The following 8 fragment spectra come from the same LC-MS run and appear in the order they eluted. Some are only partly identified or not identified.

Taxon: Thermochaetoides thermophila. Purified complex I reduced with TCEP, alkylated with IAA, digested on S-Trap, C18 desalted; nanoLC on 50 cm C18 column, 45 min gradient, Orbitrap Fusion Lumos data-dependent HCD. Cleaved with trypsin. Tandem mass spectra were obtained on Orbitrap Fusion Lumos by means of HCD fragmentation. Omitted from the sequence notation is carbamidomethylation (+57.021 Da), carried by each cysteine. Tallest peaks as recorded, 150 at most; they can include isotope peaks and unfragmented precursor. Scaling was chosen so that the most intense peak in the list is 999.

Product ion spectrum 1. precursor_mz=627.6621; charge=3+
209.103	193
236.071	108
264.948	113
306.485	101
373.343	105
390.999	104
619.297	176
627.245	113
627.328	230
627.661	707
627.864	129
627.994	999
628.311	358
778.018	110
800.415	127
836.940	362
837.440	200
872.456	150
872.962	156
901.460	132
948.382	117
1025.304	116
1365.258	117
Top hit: HAVSEGTKAVTKYSSSTK
Confidence: 60%
Annotation:
ion	m/z
b2	209.103
p^3	627.661
p^3 isotope	627.994
y7	800.415
y16^2	836.940
y16^2 isotope	837.440
y17^2	872.456
y17^2 isotope	872.962
y8	901.460

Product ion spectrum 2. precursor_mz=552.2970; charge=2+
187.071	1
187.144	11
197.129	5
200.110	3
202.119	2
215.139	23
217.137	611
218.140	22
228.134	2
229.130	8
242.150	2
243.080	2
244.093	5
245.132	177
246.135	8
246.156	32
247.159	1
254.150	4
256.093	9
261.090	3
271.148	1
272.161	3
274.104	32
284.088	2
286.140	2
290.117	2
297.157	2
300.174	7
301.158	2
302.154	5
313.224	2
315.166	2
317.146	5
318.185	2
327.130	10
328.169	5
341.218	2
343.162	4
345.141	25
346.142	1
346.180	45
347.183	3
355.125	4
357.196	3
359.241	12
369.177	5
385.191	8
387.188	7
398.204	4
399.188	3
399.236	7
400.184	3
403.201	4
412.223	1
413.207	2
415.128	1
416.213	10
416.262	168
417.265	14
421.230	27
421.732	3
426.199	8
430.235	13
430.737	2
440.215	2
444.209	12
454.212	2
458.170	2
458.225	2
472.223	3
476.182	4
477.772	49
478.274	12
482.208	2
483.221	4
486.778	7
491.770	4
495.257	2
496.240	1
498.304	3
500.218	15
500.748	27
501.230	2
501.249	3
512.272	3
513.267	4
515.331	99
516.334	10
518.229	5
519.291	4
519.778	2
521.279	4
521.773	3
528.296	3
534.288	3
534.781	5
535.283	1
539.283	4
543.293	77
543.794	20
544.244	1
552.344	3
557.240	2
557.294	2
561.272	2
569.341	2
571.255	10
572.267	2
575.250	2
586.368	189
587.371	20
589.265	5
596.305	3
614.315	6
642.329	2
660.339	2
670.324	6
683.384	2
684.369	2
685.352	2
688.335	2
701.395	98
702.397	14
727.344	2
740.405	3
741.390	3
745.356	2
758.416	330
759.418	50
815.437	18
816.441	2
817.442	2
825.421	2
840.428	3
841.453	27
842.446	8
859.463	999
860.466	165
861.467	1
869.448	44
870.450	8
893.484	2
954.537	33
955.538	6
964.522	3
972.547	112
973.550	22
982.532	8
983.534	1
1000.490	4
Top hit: MLTGDAVGIAR
Confidence: 99%
Modifications: none
Chemical formula: C46H82N14O15S
Cleavages seen: 9 of 10
Organism: Chaetomium thermophilum
Order taken from the database: A10-R11
Annotation:
ion	m/z
int(DA)	187.071
int(LT-CO)	187.144
int(LT-H2O)	197.129
int(LT)	215.139
a2	217.137
a2 isotope	218.140
int(AVG)	228.134
y2-NH3	229.130
int(GIA)	242.150
int(GDA)	244.093
b2	245.132
b2 isotope	246.135
y2	246.156
y2 isotope	247.159
int(LTG-H2O)	254.150
int(TGD-H2O)	256.093
int(LTG)	272.161
int(TGD)	274.104
int(DAV)	286.140
a3	318.185
b3-H2O	328.169
int(AVGI)	341.218
int(GDAV)	343.162
int(TGDA)	345.141
int(TGDA) isotope	346.142
b3	346.180
b3 isotope	347.183
y3	359.241
b4-H2O	385.191
int(LTGD)	387.188
y4-NH3	399.236
b4	403.201
y4	416.262
y4 isotope	417.265
y9-H2O^2	421.230
y9-H2O^2 isotope	421.732
y9^2	430.235
y9^2 isotope	430.737
y10-H2O^2	477.772
y10-H2O^2 isotope	478.274
y10^2	486.778
y5-NH3	498.304
b5-H2O	500.218
y5	515.331
y5 isotope	516.334
b5	518.229
p-H2O^2	543.293
p-H2O^2 isotope	543.794
a6	561.272
y6-NH3	569.341
b6-H2O	571.255
y6	586.368
y6 isotope	587.371
b6	589.265
a7	660.339
b7-H2O	670.324
y7-H2O	683.384
y7-NH3	684.369
b7	688.335
y7	701.395
y7 isotope	702.397
b8-H2O	727.344
y8-H2O	740.405
y8-NH3	741.390
b8	745.356
y8	758.416
y8 isotope	759.418
b9-H2O	840.428
y9-H2O	841.453
y9	859.463
y9 isotope	860.466
y9 2nd isotope	861.467
y10-H2O	954.537
y10-H2O isotope	955.538
y10	972.547
y10 isotope	973.550

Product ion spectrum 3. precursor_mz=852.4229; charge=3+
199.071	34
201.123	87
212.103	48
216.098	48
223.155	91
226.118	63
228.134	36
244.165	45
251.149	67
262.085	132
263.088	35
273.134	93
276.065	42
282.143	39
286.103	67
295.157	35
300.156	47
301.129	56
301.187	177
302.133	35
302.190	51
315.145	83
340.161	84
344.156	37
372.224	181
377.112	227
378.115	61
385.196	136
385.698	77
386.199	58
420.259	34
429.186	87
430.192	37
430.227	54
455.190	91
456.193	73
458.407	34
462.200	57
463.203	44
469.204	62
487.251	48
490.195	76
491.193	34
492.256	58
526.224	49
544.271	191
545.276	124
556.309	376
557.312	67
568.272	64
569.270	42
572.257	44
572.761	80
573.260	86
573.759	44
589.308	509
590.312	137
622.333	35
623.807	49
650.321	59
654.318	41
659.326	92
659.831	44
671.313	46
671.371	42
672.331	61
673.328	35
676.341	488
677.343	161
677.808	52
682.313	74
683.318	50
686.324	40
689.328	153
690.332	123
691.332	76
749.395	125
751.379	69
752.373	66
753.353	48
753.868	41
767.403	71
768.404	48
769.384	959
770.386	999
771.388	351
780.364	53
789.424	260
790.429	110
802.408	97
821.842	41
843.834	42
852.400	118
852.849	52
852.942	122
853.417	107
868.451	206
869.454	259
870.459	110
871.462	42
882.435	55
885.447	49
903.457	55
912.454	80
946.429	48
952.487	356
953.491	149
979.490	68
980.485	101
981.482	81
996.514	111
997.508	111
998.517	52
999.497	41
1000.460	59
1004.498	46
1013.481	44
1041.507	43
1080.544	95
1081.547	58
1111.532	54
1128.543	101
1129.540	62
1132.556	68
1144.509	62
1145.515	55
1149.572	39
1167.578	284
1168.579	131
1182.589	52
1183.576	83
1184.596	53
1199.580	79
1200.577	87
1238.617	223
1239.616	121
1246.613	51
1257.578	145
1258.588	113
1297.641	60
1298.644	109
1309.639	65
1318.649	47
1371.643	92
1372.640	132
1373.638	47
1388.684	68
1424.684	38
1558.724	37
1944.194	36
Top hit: KSGVPTTMTTQNAASQYLSPGPYR
Confidence: 99%
Modifications: none
Chemical formula: C110H175N31O37S
Cleavages seen: 15 of 23
Organism: Chaetomium thermophilum
Order taken from the database: K1-V4, P5-T7, G21-R24
Annotation:
ion	m/z
int(PTT-H2O)	282.143
y5^2	295.157
int(PTT)	300.156
int(TQN)	344.156
b4	372.224
int(MTTQ)	462.200
y4	492.256
y5	589.308
y5 isotope	590.312
b12^2	623.807
b13-H2O^2	650.321
b13^2	659.326
b13^2 isotope	659.831
b7	671.371
y6	676.341
y6 isotope	677.343
y7	789.424
y7 isotope	790.429
b8	802.408
b9-H2O	885.447
b9	903.457
y8	952.487
y8 isotope	953.491
b10	1004.498
y9	1080.544
y9 isotope	1081.547
b11	1132.556
y10-H2O	1149.572
y10	1167.578
y10 isotope	1168.579
y11	1238.617
y11 isotope	1239.616
b12	1246.613
b14-NH3	1371.643
b14-NH3 isotope	1372.640
b14-NH3 2nd isotope	1373.638
b14	1388.684
Probably mixed in: TCDIKAPNQDINWQVPQGGEGPK (3+), giving y2 244.165, b2 262.085, y3 301.187, b3 377.112, y4 430.227, y5 487.251, b4 490.195, y6 544.271, y7 672.331, b6 689.328, y8 769.384, y9 868.451, y10 996.514, y11 1182.589

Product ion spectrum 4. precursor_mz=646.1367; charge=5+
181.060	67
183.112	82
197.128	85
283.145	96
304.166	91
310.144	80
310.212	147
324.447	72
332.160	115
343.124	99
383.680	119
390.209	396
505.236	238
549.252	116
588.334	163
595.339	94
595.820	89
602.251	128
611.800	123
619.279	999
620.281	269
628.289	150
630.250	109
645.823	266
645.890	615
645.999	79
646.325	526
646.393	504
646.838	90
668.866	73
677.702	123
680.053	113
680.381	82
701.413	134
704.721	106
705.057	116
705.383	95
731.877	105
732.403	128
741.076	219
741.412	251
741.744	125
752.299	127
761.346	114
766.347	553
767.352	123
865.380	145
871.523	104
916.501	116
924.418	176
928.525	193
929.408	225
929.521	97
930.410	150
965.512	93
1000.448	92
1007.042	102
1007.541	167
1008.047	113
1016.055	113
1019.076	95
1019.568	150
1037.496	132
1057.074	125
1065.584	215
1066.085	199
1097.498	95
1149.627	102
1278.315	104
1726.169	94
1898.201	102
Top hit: MKETAEAYLGKPVKNAVVTVPAYFNDSQR
Confidence: 90%
Modifications: none
Chemical formula: C144H228N38O44S
Cleavages seen: 11 of 28
Organism: Chaetomium thermophilum
Order taken from the database: M1-A7, G10-T19, S27-R29
Annotation:
ion	m/z
int(PV)	197.128
y5^2	310.144
int(PAY)	332.160
y6^2	383.680
y3	390.209
y4	505.236
y9^2	549.252
y5-NH3	602.251
y5	619.279
y5 isotope	620.281
b19^3	677.702
b7	761.346
y6	766.347
y6 isotope	767.352
b8	924.418
y7	929.408
y7 isotope	930.410
y8	1000.448
b19-H2O^2	1007.042
b19-NH3^2	1007.541
b19-NH3^2 isotope	1008.047
b19^2	1016.055
b9	1037.496
b20-NH3^2	1057.074
b20^2	1065.584
b20^2 isotope	1066.085
y9	1097.498
b22^2	1149.627

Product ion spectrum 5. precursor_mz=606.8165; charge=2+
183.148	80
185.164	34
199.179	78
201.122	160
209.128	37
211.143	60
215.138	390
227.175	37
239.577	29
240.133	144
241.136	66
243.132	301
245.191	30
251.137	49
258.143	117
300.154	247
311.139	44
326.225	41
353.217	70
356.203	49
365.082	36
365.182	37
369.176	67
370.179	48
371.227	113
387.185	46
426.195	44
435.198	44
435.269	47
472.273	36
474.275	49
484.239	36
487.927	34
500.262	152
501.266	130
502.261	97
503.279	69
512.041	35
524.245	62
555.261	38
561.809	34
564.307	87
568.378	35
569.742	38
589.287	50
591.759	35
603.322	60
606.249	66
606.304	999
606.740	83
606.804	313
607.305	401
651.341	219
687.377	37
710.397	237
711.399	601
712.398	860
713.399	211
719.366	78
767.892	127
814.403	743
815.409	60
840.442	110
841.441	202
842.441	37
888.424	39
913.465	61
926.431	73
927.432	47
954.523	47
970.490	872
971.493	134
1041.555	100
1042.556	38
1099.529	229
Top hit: LEGVYSEIFR
Confidence: 99%
Modifications: none
Chemical formula: C56H85N13O17
Cleavages seen: 7 of 9
Organism: Chaetomium thermophilum
Order taken from the database: I8-R10
Annotation:
ion	m/z
a2	215.138
b2	243.132
b3	300.154
y3	435.269
y4	564.307
y5	651.341
y6	814.403
y6 isotope	815.409
y7	913.465
y8	970.490
y8 isotope	971.493
y9	1099.529
Probably mixed in: GISLEPLPPMR (2+), giving b3 258.143, b4 371.227, y4 500.262, y6 710.397

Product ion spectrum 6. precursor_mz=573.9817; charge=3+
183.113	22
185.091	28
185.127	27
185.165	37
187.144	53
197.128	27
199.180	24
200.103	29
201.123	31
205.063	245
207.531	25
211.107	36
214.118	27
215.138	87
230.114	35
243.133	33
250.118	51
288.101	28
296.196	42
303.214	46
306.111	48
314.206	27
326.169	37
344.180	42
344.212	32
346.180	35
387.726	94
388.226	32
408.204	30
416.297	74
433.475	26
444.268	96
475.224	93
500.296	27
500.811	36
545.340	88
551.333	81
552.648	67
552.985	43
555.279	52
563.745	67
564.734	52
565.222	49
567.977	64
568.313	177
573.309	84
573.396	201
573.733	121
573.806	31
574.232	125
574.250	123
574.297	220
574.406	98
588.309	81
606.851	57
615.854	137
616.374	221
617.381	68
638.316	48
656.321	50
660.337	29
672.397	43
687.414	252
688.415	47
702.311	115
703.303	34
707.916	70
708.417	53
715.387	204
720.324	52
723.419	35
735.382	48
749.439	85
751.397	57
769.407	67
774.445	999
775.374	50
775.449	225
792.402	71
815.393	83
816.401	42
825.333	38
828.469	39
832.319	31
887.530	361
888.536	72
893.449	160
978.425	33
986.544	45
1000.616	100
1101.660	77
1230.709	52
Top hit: M[Oxidation]GTALETLISAAEIKR
Confidence: 99%
Modifications: oxidation on M1
Chemical formula: C73H130N20O25S
Cleavages seen: 13 of 15
Organism: Chaetomium thermophilum
Order taken from the database: M1-G2, K15-R16
Annotation:
ion	m/z
int(IS-H2O)	183.113
int(AL)	185.127
int(TL-CO)	187.144
int(TL-H2O)	197.128
int(IS)	201.123
b2	205.063
int(TL)	215.138
int(GTA)	230.114
int(LE)	243.133
b3-H2O	288.101
int(LIS-H2O)	296.196
y2	303.214
b3	306.111
int(LIS)	314.206
int(LET-H2O)	326.169
int(LET)	344.180
y6^2	344.212
y7^2	387.726
y7^2 isotope	388.226
y3	416.297
y8^2	444.268
y9^2	500.811
y4	545.340
y10^2	551.333
p-CH4SO^3	552.648
p-CH4SO^3 isotope	552.985
b6-CH4SO	555.279
p-H2O^3	567.977
y11-H2O^2	606.851
y11^2	615.854
y5	616.374
y5 isotope	617.381
b7-CH4SO	656.321
y12^2	672.397
y6	687.414
y6 isotope	688.415
b7-H2O	702.311
y13^2	707.916
y13^2 isotope	708.417
b7	720.324
y14-H2O^2	749.439
b8-CH4SO	769.407
y7	774.445
y7 isotope	775.449
b8-H2O	815.393
b8-H2O isotope	816.401
y8	887.530
y8 isotope	888.536
y9	1000.616
y10	1101.660
y11	1230.709

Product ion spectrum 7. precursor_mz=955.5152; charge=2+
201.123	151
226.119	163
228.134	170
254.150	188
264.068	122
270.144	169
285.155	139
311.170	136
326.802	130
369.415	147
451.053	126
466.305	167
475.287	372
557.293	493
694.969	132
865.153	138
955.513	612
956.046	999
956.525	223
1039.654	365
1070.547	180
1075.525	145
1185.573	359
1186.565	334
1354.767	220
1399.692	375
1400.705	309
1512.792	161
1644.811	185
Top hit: LGVQITIDDPEQLEAIR
Confidence: 90%
Modifications: none
Chemical formula: C83H140N22O29
Cleavages seen: 4 of 16
Organism: Chaetomium thermophilum
Order taken from the database: L1-Q4, T6-I7, D9-R17
Annotation:
ion	m/z
int(GVQ)	285.155
p^2	955.513
y9	1070.547
y10	1185.573
y12	1399.692
y12 isotope	1400.705
y13	1512.792

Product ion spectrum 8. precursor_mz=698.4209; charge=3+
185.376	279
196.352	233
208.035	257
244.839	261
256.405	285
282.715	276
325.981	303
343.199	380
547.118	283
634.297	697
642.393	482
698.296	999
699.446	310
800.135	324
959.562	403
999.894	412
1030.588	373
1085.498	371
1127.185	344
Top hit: TIQLPGLINIAAFVPGLVTR
Confidence: 60%
Annotation:
ion	m/z
b3	343.199
y6	642.393
y9	959.562
y10	1030.588